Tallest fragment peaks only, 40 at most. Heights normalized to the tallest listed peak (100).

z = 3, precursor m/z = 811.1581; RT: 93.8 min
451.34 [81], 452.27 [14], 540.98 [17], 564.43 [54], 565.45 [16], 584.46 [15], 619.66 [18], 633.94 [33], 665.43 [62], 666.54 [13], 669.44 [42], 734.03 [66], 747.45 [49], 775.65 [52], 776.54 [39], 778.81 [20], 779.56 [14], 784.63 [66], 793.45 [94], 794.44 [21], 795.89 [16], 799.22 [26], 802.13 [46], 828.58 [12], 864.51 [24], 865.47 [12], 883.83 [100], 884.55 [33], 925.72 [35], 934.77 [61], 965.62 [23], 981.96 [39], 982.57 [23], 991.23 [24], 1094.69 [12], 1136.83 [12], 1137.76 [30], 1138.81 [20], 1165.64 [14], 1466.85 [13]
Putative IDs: {"[TMTpro]-K[TMTpro]ITESVAETAQTIK[TMTpro]": "99%"}
Theoretical neutral mass: 2430.4515 Da | Explained intensity: 72% | Protein match: Synapse-associated protein 1 (SYAP1, Q96A49) | Position in protein: 71-84 | Order taken from the database: K1-E4
Annotated peaks:
451.34 [81] (y1), 452.27 [14] (y1 13C), 540.98 [17] (b4²⁺), 564.43 [54] (y2), 565.45 [16] (y2 13C), 584.46 [15] (b5²⁺), 619.66 [18] (?), 633.94 [33] (b6²⁺), 665.43 [62] (y3), 666.54 [13] (y3 13C), 669.44 [42] (b7²⁺), 734.03 [66] (b8²⁺), 747.45 [49] (?), 775.65 [52] (b9-H2O²⁺), 776.54 [39] (?), 778.81 [20] (?), 779.56 [14] (?), 784.63 [66] (b9²⁺), 793.45 [94] (y4), 794.44 [21] (y4 13C), 795.89 [16] (?), 799.22 [26] (?), 802.13 [46] (?), 828.58 [12] (?), 864.51 [24] (y5), 865.47 [12] (y5 13C), 883.83 [100] (b11²⁺), 884.55 [33] (?), 925.72 [35] (b12-H2O²⁺), 934.77 [61] (b12²⁺), 965.62 [23] (y6), 981.96 [39] (?), 982.57 [23] (b13-NH3²⁺ or b13-H2O²⁺), 991.23 [24] (b13²⁺), 1094.69 [12] (y7), 1136.83 [12] (?), 1137.76 [30] (?), 1138.81 [20] (?), 1165.64 [14] (y8), 1466.85 [13] (b8)

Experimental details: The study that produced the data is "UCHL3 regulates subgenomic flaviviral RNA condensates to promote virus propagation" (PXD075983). Sample: Homo sapiens. Digestion protease: trypsin. These are CID spectra acquired on Q Exactive HF. Fragment masses are of low resolution, good to about 0.5 m/z.